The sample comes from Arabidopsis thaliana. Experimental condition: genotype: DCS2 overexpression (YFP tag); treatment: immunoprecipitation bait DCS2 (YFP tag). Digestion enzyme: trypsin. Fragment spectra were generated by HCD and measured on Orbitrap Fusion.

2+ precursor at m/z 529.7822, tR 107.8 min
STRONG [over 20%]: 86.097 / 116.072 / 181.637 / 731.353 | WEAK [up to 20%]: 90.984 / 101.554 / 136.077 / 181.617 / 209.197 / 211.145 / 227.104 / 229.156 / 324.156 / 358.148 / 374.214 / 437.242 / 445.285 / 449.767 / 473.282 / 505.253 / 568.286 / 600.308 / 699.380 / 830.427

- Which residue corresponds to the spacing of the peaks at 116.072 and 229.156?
  They sit 113.084 apart, and that matches leucine or isoleucine (L/I) (residue mass 113.084).

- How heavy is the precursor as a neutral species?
  Mass (neutral) 1057.550 Da, computed as (m/z − 1.00728) × 2.

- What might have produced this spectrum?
  - MPEPLYVLP | 0.99

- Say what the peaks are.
  116.072 y1
86.097 imm. L/I
731.353 b6
374.214 internal-PLY
830.427 b7
473.282 y4-18
136.077 imm. Y
699.380 internal-PEPLYV
600.308 internal-PEPLY
229.156 y2
227.104 internal-PE
211.145 y2-18
358.148 b3
437.242 internal-PEPL
568.286 b5

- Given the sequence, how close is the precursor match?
  Against the calculated m/z of 529.7832, the error is -1.8 ppm.

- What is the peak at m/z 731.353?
  m/z 731.353 is assigned as b6, that is, the first 6 residues (MPEPLY), charge 1+.

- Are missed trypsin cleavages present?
  There are none.